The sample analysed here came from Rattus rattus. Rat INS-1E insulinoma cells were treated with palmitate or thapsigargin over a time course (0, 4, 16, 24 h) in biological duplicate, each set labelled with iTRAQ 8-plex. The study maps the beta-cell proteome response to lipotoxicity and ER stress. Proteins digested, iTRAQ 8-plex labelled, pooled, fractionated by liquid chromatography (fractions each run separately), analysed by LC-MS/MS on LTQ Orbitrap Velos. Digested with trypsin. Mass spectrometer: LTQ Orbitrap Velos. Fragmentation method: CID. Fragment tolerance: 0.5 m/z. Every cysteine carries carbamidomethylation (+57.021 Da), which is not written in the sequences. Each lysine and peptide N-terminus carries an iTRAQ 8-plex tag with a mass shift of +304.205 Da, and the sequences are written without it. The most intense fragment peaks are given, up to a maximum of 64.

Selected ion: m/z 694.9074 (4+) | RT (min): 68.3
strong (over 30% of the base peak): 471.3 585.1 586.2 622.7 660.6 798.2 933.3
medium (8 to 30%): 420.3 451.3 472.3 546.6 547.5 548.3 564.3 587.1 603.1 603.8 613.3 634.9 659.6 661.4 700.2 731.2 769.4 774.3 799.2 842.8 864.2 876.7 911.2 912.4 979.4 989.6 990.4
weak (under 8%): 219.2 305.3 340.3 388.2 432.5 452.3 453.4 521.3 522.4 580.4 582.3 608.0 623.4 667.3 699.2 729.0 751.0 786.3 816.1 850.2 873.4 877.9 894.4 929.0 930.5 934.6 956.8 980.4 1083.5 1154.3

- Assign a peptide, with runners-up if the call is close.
  DPYALDLIDKLLVLDPAQR
ID confidence: 99%

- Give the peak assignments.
  b1 420.3
y4 471.3
y4 iso1 472.3
b9²⁺ 660.6
y6 699.2
y10²⁺ 729.0
y7 798.2
y7 iso1 799.2
y12²⁺ 842.8
b5 864.2
b10²⁺ 876.7
y8-NH3 894.4
y8 911.2
y8 iso1 912.4
b11²⁺ 933.3
b6 979.4
b6 iso1 980.4
b12²⁺ 990.4